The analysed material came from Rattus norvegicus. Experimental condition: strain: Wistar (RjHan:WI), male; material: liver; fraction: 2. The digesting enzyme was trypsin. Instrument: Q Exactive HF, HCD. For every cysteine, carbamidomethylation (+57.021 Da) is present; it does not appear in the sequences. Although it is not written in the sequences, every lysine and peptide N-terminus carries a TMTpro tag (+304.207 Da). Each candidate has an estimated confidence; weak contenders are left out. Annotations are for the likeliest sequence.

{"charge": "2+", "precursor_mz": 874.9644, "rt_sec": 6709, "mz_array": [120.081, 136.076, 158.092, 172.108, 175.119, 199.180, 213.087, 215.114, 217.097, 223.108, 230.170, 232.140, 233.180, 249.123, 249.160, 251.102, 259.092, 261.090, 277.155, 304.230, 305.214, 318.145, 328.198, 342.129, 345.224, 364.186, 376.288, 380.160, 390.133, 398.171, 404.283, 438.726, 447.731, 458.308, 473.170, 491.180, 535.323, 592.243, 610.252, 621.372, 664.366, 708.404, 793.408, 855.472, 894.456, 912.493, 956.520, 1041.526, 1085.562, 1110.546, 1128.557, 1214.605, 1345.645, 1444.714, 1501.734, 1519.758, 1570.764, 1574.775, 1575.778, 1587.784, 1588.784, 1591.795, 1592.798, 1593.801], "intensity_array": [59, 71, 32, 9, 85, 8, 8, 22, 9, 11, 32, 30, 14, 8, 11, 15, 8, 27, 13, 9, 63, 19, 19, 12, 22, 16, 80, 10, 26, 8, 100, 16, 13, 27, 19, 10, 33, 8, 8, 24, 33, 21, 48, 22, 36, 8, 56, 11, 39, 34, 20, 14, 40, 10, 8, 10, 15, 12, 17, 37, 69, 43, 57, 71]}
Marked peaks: y1 (175.119); y2 (232.140); y3 (345.224); y4 (458.308); y5 (621.372); y6 (708.404); y7 (855.472); y8 (956.520); y9 (1085.562); y10 (1214.605); y11 (1345.645); b1 (404.283); b2 (535.323); b3 (664.366); b4 (793.408); b5 (894.456); b6 (1041.526); b7 (1128.557); y1-NH3 (158.092); y2-NH3 (215.114); y3-NH3 (328.198); b7-H2O (1110.546); a1 (376.288); int SY-CO (223.108); int TF (249.123); int YL-CO (249.160); int SY (251.102); int EE (259.092); int ME (261.090); int YL (277.155); int SYL (364.186); int FSY-H2O (380.160); int MEE (390.133); int FSY (398.171); int MEET (491.180); imm(F) (120.081); imm(Y) (136.076); tag ion (305.214)
Proposed sequence: VMEETFSYLLGR, firm, 99%
Formula: C73[13C]7H126N16[15N]2O23S | Theoretical neutral mass: 1747.9139 Da | Measured neutral mass: 1747.914 Da | Residues whose order the peaks leave open: none